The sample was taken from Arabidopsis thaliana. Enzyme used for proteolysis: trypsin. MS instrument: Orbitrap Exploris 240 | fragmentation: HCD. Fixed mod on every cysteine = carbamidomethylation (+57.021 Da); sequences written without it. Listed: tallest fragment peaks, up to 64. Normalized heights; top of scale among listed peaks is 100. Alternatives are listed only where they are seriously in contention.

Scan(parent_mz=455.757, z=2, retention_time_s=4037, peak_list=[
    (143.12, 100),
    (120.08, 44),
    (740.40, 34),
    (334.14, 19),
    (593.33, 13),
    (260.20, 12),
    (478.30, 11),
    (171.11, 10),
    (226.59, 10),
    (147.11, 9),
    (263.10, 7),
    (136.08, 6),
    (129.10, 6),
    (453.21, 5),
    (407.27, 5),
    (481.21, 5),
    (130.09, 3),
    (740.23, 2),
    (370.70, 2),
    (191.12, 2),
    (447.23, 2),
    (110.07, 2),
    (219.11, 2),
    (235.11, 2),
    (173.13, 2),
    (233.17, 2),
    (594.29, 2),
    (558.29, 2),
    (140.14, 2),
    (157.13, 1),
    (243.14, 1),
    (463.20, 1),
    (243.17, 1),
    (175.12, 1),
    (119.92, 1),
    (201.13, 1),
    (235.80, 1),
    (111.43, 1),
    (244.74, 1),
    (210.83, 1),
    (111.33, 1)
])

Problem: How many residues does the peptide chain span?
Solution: The peptide is 8 residues long.

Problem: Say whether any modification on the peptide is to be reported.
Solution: No.

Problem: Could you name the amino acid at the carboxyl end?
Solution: It is lysine (K).

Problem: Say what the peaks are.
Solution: 120.08 = Imm-F | 129.10 = y1-H2O | 130.09 = y1-NH3 | 143.12 = a2 | 147.11 = y1 | 171.11 = b2 | 191.12 = internal AF-CO | 219.11 = internal AF | 235.11 = internal FD-CO | 243.17 = y2-NH3 | 260.20 = y2 | 263.10 = internal FD | 334.14 = internal FDA | 370.70 = y6 2+ | 407.27 = y3 | 447.23 = internal IFDA | 478.30 = y4 | 481.21 = internal FDAF | 593.33 = y5 | 740.40 = y6

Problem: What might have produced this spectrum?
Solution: GIFDAFLK
Conf.: high, 99%